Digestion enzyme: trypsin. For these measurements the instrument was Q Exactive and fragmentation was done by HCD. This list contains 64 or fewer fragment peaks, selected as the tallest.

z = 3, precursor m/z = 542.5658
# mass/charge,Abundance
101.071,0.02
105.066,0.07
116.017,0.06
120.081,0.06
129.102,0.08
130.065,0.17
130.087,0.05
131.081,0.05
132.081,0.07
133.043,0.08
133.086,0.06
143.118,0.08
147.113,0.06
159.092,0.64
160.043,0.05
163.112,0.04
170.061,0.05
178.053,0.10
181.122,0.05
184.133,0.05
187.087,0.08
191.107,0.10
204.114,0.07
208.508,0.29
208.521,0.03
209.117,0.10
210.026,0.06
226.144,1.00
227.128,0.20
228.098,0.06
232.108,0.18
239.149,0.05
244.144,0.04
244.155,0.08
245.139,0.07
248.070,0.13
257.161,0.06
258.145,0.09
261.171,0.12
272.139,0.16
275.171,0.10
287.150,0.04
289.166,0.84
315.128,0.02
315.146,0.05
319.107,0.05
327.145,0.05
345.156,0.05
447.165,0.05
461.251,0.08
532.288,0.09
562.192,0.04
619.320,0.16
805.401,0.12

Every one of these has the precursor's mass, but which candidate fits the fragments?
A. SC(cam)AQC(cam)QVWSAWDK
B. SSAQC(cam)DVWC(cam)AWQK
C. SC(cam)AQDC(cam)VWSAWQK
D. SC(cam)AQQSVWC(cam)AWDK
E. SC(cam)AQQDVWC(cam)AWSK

Answer: C
Matching the b and y ions to the spectrum gives 4 for A, 4 for B, 10 for C, 4 for D and 4 for E.

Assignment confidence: secure
Fragment ions:
- 147.11: y1
- 275.17: y2
- 461.25: y3
- 532.29: y4
- 619.32: y5
- 805.40: y6
- 248.07: b2
- 319.11: b3
- 447.17: b4
- 562.19: b5
- 129.10: y1-H2O
- 130.09: y1-NH3
- 257.16: y2-H2O
- 258.15: y2-NH3
- 315.13: internal-AQD
- 327.15: internal-WSA-H2O
- 345.16: internal-WSA
- 101.07: imm(Q)
- 133.04: imm(C(cam))
- 159.09: imm(W)